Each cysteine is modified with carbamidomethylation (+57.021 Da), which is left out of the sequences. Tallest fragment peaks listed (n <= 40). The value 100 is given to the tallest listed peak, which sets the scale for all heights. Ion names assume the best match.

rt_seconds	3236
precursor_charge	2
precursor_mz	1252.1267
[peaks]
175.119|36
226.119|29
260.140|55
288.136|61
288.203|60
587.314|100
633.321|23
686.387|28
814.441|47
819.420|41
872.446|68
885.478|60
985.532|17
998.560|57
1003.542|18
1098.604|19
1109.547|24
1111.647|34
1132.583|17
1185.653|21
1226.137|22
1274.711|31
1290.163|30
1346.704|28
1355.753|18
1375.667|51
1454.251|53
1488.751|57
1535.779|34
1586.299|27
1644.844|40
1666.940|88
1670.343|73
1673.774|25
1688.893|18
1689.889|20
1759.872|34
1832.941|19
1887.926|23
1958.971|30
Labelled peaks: 175.119 [y1] | 288.203 [y2] | 587.314 [y5] | 686.387 [y6] | 814.441 [y8] | 885.478 [y9] | 998.560 [y10] | 1111.647 [y11] | 1274.711 [y12] | 1688.893 [y16] | 1832.941 [y18] | 1109.547 [y21 2+] | 1689.889 [y16 isotope]
Best hit: ALTPQCGSGDELYIIAGAVPSDLR, very strong, 99%
Mods: only the fixed ones | Molecular formula: C108H175N29O37S | Calculated mass: 2502.2424 Da | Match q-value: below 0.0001 | Protein: ENDOD1 protein (ENDOD1, A7YY77) | Residues: 185-208 | Species: Bos taurus

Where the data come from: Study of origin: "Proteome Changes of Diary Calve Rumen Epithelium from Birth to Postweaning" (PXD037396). Biological source: Bos taurus. The sample: strain: Holstein; material: rumen epithelium. The protease here was trypsin. Spectra from Q Exactive HF, fragmentation method HCD.